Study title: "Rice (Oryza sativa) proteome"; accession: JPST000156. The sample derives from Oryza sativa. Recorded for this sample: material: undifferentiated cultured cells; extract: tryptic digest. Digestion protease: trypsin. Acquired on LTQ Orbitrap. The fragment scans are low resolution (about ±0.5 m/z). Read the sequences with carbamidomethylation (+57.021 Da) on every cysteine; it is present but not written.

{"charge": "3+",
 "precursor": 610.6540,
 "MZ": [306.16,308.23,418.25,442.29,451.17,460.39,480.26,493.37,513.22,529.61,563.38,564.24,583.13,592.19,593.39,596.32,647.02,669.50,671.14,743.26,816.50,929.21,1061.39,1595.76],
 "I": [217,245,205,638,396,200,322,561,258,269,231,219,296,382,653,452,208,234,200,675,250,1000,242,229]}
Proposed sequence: IDVPLMFIGEDASPGLR (0.90)
Mass error: +0.5 ppm | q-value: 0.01 | Measured neutral mass: 1828.940 Da | Order taken from the database: I1-L5, G9-A12, G15-R17
Labelled peaks: {"442.29": "y4", "451.17": "y9 2+", "529.61": "y5", "647.02": "y12 2+", "669.50": "b6", "743.26": "b14 2+", "816.50": "b7"}